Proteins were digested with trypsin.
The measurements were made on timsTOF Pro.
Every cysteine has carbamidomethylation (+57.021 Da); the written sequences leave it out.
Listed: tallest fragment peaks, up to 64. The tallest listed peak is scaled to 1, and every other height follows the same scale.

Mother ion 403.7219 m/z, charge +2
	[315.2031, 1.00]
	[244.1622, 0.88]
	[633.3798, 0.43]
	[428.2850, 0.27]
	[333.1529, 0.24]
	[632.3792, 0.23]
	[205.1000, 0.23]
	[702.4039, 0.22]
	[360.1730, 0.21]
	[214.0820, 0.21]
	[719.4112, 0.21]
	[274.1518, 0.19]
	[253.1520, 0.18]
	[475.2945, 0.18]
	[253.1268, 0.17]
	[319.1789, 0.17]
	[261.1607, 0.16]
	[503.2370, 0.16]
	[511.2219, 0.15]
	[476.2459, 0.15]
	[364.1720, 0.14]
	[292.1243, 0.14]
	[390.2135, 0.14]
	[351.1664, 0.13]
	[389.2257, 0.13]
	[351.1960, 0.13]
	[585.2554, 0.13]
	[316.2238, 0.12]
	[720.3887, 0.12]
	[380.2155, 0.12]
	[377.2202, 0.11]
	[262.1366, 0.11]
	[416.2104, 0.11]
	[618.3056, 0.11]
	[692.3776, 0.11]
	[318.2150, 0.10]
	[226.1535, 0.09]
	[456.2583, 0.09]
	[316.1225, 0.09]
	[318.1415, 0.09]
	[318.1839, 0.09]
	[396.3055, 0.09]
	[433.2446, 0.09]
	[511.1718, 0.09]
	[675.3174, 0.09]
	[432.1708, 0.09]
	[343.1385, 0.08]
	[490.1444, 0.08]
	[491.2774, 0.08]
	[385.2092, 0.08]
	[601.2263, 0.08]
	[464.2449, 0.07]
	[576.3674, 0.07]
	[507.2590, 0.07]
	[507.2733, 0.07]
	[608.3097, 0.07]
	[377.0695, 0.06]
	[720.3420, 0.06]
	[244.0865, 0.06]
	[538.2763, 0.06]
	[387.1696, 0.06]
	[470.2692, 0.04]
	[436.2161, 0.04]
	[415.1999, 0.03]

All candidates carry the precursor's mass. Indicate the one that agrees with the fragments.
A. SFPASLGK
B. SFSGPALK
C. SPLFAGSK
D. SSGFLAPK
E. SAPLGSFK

Option D. Matched b and y ion counts: 2 for A, 2 for B, 1 for C, 5 for D and 1 for E.

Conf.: almost certain, 99%
Fragment ions:
| m/z | ion |
|---|---|
| 244.1622 | y2 |
| 315.2031 | y3 |
| 428.2850 | y4 |
| 632.3792 | y6 |
| 719.4112 | y7 |
| 226.1535 | y2-H2O |
| 214.0820 | b3-H2O |
| 318.1839 | internal GFL |